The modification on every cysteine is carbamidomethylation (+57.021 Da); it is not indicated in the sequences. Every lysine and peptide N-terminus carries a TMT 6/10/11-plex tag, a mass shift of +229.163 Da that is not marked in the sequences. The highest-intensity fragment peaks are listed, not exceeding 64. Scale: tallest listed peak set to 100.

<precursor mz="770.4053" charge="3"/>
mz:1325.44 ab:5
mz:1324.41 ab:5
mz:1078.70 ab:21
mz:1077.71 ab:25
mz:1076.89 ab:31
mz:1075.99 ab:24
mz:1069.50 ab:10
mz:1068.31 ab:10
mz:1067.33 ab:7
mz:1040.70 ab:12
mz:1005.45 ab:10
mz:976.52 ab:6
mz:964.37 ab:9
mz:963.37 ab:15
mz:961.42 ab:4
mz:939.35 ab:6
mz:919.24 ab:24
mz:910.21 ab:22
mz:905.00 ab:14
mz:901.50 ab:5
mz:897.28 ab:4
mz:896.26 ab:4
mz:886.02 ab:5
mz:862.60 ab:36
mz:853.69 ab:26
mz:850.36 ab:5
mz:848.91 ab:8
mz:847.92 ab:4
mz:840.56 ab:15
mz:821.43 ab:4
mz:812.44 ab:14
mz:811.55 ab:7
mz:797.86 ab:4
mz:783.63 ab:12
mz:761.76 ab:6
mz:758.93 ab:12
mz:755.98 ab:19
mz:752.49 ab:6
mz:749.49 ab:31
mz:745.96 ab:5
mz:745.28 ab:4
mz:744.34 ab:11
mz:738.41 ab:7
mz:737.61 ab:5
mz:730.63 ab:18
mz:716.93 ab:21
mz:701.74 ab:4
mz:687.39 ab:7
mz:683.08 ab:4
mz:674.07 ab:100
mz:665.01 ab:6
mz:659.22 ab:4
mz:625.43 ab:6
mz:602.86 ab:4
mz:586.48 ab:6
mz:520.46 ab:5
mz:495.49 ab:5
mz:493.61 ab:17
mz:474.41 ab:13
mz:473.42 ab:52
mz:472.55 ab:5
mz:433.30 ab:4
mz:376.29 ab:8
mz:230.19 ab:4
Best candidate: none found
Precursor neutral mass: 2308.194 Da

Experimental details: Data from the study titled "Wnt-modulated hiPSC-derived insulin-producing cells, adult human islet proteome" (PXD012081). The sample was prepared from Homo sapiens. Conditions of this sample: run type: fraction series; material: hiPSC-derived pancreatic endocrine cells and adult pancreatic islets (mixed in TMT pool); extract: basic pH reversed-phase peptide fraction. Protease: trypsin. Instrument: Orbitrap Fusion; fragmentation: CID. Low-resolution MS/MS; allow 0.5 m/z on fragment masses.